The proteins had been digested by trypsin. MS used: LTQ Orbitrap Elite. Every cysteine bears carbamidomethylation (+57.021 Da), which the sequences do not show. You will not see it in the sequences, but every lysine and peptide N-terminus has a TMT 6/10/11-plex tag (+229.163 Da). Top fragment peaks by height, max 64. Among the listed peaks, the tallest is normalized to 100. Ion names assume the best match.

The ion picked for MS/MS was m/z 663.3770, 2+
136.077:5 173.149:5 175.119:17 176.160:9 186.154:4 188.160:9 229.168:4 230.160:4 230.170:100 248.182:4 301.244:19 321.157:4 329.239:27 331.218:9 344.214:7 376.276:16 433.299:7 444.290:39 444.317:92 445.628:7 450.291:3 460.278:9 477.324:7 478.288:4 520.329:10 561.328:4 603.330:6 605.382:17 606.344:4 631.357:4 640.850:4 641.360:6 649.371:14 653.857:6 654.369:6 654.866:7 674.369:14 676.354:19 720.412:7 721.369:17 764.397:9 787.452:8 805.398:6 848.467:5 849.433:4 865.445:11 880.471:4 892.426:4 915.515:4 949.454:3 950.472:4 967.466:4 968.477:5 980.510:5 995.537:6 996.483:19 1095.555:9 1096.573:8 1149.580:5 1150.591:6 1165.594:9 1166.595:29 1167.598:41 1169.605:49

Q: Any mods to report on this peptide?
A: None to report.

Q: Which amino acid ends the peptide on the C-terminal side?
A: It is lysine (K).

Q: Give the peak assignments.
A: 376.276 y1 +K, 477.324 y2 +T, 605.382 y4 +GA, 720.412 y5 +D, 848.467 y6 +Q, 995.537 y7 +F, 331.218 b1 +T, 478.288 b2 +F, 606.344 b3 +Q, 721.369 b4 +D, 849.433 b6 +GA, 950.472 b7 +T, 460.278 b2-H2O, 450.291 a2, 654.369 precursor-H2O²⁺, 654.866 precursor-NH3²⁺, 230.170 whole tag

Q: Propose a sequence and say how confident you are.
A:
- TFQDGATK (prob. 99%)

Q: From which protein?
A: CLIP-associating protein 2 (Clasp2, Q99JD4), residues 858 to 865 (other genes whose proteins hold it: 1).

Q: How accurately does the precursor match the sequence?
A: The error is +0.1 ppm, given a calculated m/z of 663.3769.

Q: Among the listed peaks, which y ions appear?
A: y1, y2, y4, y5, y6 and y7.